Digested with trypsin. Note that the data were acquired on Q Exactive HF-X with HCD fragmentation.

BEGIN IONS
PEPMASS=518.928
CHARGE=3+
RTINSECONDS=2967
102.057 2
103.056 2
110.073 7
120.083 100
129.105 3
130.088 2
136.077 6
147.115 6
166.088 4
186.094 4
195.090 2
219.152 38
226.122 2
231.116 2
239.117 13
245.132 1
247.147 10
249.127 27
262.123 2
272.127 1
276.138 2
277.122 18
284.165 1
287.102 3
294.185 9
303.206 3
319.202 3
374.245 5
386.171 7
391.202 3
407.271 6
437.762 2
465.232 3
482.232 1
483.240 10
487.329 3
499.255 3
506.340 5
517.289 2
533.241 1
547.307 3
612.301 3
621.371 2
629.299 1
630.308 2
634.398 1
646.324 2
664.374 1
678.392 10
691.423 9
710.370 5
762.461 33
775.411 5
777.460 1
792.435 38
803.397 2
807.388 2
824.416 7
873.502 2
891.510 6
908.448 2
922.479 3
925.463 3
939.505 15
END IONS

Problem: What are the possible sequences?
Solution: HTPFFTNYRPQF
Probability correct: 99%
Next best: none

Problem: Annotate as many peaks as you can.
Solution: 110.07 = Imm-H, 120.08 = Imm-F, 136.08 = Imm-Y, 166.09 = y1, 239.12 = b2, 276.14 = y2-H2O, 277.12 = y2-NH3, 391.20 = y3, 465.23 = b4-H2O, 483.24 = b4, 547.31 = y4, 612.30 = b5-H2O, 630.31 = b5, 710.37 = y5, 807.39 = y6-NH3, 824.42 = y6, 925.46 = y7

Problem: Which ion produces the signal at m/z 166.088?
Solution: Peak at m/z 166.088, assigned y1: the last residue (F), charge 1+.

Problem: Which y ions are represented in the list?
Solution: y1, y3, y4, y5, y6 and y7.